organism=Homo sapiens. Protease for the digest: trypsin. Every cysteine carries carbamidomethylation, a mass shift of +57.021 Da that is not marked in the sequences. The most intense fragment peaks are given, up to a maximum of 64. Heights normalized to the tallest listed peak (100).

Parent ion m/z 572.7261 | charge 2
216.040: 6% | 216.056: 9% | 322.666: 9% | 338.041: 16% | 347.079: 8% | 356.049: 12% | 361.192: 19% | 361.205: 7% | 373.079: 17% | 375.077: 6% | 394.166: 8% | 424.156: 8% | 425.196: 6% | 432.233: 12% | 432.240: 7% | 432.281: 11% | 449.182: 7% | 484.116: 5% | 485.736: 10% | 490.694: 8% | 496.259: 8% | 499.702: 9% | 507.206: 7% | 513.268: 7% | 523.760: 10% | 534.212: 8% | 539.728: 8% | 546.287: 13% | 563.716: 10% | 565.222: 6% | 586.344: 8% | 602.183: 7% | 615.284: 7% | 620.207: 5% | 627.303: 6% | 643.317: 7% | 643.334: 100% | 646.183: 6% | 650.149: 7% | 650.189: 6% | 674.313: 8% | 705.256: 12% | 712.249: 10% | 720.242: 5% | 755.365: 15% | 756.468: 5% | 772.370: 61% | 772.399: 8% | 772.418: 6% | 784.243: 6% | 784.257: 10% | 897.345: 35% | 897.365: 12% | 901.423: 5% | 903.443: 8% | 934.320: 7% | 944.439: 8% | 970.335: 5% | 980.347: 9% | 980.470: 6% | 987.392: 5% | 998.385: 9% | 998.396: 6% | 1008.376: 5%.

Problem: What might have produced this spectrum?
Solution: Y(ph)EEPNAWR, probability 99%

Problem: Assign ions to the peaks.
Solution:
y2 361.192
y3 432.233
y4 546.287
y5 643.334
y6 772.370
y7 901.423
b2 373.079
b6 784.257
b7 970.335
b3-H2O 484.116
a1 216.040
prec-H2O²⁺ 563.716

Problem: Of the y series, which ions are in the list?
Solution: y2, y3, y4, y5, y6 and y7.

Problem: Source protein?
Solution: ATP-dependent RNA helicase DHX8 (DHX8, Q14562), residues 1205 to 1212.